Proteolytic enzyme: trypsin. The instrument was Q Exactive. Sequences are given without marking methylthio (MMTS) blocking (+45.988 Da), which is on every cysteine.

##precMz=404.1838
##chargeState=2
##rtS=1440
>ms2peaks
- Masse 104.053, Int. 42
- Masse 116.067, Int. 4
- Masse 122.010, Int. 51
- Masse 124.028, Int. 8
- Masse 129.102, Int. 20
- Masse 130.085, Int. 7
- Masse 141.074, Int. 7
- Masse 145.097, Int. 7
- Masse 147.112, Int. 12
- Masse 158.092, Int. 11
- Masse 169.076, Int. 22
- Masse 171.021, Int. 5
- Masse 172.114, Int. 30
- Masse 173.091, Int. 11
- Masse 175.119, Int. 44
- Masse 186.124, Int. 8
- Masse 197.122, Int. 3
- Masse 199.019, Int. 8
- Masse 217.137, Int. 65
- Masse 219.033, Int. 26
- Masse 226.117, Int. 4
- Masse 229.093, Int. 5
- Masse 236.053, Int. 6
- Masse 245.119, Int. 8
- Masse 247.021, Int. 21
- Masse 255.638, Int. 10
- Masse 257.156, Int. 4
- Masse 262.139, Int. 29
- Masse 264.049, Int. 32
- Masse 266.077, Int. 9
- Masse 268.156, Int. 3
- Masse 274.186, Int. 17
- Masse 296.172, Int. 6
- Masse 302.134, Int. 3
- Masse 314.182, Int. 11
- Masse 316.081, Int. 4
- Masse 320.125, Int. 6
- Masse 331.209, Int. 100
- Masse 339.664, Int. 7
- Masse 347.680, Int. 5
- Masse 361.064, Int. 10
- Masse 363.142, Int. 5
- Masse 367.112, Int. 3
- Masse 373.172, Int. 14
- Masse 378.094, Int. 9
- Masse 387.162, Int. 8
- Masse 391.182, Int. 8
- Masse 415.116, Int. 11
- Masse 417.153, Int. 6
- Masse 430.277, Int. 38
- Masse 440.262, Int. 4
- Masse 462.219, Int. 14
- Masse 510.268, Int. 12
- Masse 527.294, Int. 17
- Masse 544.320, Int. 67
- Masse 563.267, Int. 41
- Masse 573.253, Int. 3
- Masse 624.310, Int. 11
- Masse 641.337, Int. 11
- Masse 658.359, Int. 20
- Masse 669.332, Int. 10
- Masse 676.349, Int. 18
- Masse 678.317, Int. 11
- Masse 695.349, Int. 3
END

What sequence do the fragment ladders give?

For the precursor at m/z 404.1838 in charge state 2+, the neutral mass is 806.353 Da.

The y ions, taken from the C-terminus, build up from water plus a proton (19.018):
y1 175.119: +156.101 = R
y2 274.186: +99.067 = V
y3 331.209: +57.023 = G
y4 430.277: +99.068 = V
y5 544.320: +114.043 = N
y6 658.359: +114.039 = N
Taking the last y ion from MH+ leaves 149.00 = C(+45.99)

Reading the b ions from the N-terminus, with a proton (1.007) as the start:
b2 264.049: +263.042 = possibly C(+45.99) + N (order not shown)
b3 378.094: +114.045 = N

For the matched peptide, CNNVGVR, the calculated mass is 806.353 Da.

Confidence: confident
Explained peaks:
- 122.010: a1
- 158.092: y1-NH3
- 175.119: y1
- 229.093: internal NN
- 236.053: a2
- 247.021: b2-NH3
- 257.156: y2-NH3
- 264.049: b2
- 274.186: y2
- 314.182: y3-NH3
- 331.209: y3
- 361.064: b3-NH3
- 378.094: b3
- 430.277: y4
- 527.294: y5-NH3
- 544.320: y5
- 641.337: y6-NH3
- 658.359: y6